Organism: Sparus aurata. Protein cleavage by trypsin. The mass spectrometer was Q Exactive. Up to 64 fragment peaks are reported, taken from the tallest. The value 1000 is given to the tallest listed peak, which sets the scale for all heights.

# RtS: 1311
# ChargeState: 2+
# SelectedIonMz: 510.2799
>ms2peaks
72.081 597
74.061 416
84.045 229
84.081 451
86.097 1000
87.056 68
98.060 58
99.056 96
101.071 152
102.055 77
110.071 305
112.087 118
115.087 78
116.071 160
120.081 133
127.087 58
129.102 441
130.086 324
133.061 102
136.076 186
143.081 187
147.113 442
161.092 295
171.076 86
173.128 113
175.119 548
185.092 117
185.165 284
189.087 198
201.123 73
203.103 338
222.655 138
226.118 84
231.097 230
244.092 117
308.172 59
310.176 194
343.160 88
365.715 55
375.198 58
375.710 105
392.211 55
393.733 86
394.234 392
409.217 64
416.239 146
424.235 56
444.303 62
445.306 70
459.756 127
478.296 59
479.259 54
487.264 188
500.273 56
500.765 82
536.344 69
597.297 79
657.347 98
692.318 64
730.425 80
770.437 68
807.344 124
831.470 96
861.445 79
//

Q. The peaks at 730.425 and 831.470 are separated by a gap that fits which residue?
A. Peak-to-peak difference 101.045; matches threonine (T), residue mass 101.048.

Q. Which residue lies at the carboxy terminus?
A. Residue: lysine (K).

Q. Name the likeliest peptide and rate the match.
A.
- TSTGHLIYK [firm, 99%]

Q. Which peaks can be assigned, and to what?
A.
m/z 74.061: a1+
m/z 84.081: imm. K-NH3
m/z 86.097: imm. L/I
m/z 110.071: imm. H
m/z 129.102: y1-H2O+
m/z 130.086: y1-NH3+
m/z 136.076: imm. Y
m/z 147.113: y1+
m/z 161.092: a2+
m/z 171.076: b2-H2O+
m/z 189.087: b2+
m/z 308.172: int. GHL
m/z 310.176: y2+
m/z 365.715: y6++
m/z 409.217: int. TGHL
m/z 416.239: y7++
m/z 459.756: y8++
m/z 536.344: y4+
m/z 597.297: b6+
m/z 730.425: y6+
m/z 831.470: y7+

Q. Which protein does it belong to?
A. Elongation factor 1-alpha (LOC115578802, A0A671YVJ2), residues 22 to 30; the same sequence is also encoded elsewhere (other genes: 1).